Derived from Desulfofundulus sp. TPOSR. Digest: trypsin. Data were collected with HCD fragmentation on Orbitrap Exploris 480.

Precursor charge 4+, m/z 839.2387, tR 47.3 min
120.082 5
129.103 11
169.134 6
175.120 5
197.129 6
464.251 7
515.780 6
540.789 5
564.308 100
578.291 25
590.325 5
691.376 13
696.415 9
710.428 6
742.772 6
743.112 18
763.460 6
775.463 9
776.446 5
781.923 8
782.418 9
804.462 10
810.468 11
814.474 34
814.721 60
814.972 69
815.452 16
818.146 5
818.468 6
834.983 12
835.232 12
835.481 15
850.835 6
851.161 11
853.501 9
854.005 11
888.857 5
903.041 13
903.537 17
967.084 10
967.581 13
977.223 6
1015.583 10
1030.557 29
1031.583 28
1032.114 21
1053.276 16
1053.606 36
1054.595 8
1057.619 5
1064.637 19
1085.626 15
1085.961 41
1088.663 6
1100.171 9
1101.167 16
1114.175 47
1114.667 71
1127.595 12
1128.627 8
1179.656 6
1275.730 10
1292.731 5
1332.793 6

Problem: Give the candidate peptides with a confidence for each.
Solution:
1) VPLDQIREDLIEKVVRPIIPPELLNSTTR: almost certain

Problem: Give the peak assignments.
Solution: 169.134 = a2 | 175.120 = y1 | 197.129 = b2 | 464.251 = y4 | 515.780 = y9(2+) | 564.308 = y10(2+) | 578.291 = y5 | 590.325 = b10(2+) | 691.376 = y6 | 743.112 = b19(3+) | 763.460 = y20(3+) | 775.463 = b20(3+) | 804.462 = y7 | 814.474 = y28(4+) | 814.721 = y28(4+) 13C | 814.972 = y28(4+) 13C2 | 834.983 = precursor-NH3(4+) | 835.232 = precursor-NH3(4+) 13C | 835.481 = precursor-NH3(4+) 13C2 | 850.835 = b22(3+) | 853.501 = y15(2+) | 854.005 = y15(2+) 13C | 903.041 = y16(2+) | 903.537 = y16(2+) 13C | 967.084 = y17(2+) | 967.581 = y17(2+) 13C | 977.223 = y25(3+) | 1015.583 = y26(3+) | 1030.557 = y9 | 1053.276 = y27(3+) | 1053.606 = y27(3+) 13C | 1057.619 = b18(2+) | 1085.626 = y28(3+) | 1085.961 = y28(3+) 13C | 1114.175 = b19(2+) | 1127.595 = y10 | 1179.656 = b10 | 1275.730 = b22(2+) | 1292.731 = b11